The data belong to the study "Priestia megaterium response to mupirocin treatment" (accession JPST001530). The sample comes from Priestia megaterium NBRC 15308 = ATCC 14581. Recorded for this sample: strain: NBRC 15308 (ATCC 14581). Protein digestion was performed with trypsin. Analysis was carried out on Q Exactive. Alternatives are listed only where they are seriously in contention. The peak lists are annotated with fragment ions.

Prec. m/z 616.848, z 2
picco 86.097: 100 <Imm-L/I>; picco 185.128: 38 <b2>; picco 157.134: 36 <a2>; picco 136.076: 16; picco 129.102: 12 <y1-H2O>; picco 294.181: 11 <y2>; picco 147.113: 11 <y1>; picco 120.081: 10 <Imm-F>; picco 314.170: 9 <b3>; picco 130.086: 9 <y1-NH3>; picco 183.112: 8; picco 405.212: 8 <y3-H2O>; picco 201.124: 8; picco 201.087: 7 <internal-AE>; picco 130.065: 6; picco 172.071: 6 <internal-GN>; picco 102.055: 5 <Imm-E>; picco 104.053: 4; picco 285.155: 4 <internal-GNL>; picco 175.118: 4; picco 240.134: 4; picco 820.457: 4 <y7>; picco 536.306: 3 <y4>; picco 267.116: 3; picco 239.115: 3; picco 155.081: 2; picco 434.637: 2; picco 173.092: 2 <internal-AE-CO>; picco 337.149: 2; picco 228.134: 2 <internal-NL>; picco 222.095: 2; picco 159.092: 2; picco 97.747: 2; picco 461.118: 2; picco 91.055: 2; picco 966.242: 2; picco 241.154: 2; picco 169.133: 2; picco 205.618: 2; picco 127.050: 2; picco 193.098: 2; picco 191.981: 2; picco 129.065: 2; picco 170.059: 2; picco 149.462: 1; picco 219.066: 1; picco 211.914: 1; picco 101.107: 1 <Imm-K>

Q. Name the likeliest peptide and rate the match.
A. IAEVGNLIEFK
How sure: almost certain

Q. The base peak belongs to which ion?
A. The signal at m/z 86.097 corresponds to Imm-L/I, namely the immonium ion of leucine or isoleucine.

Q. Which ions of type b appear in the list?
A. b2 and b3.

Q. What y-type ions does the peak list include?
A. y1, y2, y4 and y7.

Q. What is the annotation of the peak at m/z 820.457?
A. It is y7 at m/z 820.457: the last 7 residues (GNLIEFK), charge 1+.